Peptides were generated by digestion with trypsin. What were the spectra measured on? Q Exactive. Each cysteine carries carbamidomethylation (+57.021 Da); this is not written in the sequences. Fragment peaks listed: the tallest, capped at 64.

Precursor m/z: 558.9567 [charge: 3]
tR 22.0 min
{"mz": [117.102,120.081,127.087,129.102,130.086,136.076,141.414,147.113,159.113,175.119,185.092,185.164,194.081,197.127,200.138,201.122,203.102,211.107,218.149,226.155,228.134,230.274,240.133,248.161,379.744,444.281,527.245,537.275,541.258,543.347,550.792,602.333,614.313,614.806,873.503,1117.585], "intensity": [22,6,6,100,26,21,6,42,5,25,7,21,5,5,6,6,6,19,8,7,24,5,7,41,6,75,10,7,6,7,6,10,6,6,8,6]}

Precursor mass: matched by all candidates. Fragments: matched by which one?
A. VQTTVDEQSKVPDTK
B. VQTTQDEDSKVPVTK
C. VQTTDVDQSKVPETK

Option B, VQTTQDEDSKVPVTK.

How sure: 99%
Assigned peaks:
  129.102 y1-H2O
  130.086 y1-NH3
  147.113 y1
  185.092 TT-H2O internal
  197.127 VP internal
  200.138 a2
  201.122 VT internal
  203.102 TT internal
  211.107 b2-NH3
  228.134 b2
  248.161 y2
  379.744 y7²⁺
  444.281 y4
  541.258 b5-NH3
  543.347 y5
  614.313 y11-H2O²⁺
  614.806 y11-NH3²⁺
  873.503 y8
  1117.585 y10